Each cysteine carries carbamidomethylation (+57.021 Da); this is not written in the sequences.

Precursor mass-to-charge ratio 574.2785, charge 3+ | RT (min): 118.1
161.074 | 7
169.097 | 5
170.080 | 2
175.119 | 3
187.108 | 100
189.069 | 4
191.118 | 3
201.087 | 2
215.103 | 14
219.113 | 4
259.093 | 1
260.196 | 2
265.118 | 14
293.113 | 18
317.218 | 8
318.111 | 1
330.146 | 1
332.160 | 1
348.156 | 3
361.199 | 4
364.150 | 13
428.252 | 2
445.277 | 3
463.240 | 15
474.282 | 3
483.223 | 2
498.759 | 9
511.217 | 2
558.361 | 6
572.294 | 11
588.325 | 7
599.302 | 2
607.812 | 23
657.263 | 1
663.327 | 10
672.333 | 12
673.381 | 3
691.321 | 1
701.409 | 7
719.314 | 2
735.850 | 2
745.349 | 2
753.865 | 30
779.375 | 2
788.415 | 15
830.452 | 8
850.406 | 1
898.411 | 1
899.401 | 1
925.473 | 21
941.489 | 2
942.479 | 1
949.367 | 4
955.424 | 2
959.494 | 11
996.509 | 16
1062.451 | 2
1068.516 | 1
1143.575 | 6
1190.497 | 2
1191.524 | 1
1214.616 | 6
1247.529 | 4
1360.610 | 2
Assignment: DVYEAFAHDDIQGLK [99%]
Molecular formula: C77H113N19O26; Monoisotopic mass: 1719.8104 Da; Error: +1.9 ppm; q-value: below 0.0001; Protein: Cytochrome c (cyc, O66458); Protein positions: 119-133; Protein's organism: Aquifex aeolicus
Peak identities: 260.196 (y2 +LK) | 317.218 (y3 +G) | 445.277 (y4 +Q) | 558.361 (y5 +I) | 673.381 (y6 +D) | 788.415 (y7 +D) | 925.473 (y8 +H) | 463.240 (y8++) | 996.509 (y9 +A) | 498.759 (y9++) | 1143.575 (y10 +F) | 572.294 (y10++) | 1214.616 (y11 +A) | 607.812 (y11++) | 672.333 (y12++ +E) | 753.865 (y13++ +Y) | 215.103 (b2 +DV) | 428.252 (y4-NH3) | 599.302 (y11-NH3++) | 663.327 (y12-H2O++) | 745.349 (y13-NH3++) | 187.108 (a2) | 191.118 (int AF-CO) | 201.087 (int EA) | 219.113 (int AF) | 265.118 (int YE-CO) | 293.113 (int YE) | 330.146 (int EAF-H2O) | 348.156 (int EAF) | 364.150 (int YEA) | 511.217 (int YEAF)
Likely interfering peptide: GMEELNLWR/2 at m/z 574.28, with 175.119 (y1) | 189.069 (b2) | 318.111 (b3) | 361.199 (y2) | 474.282 (y3) | 588.325 (y4) | 701.409 (y5) | 830.452 (y6) | 959.494 (y7)

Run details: The analysed material came from Aquifex aeolicus. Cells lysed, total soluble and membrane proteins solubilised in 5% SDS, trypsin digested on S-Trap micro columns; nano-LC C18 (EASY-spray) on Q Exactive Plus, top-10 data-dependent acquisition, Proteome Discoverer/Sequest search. Recorded for this sample: strain: VF5; material: cells; medium: SME mineral medium with thiosulfate under H2/CO2; time: late exponential phase; extract: total protein extract (5% SDS), S-Trap digestion. Proteins were digested with trypsin. Fragmentation: HCD.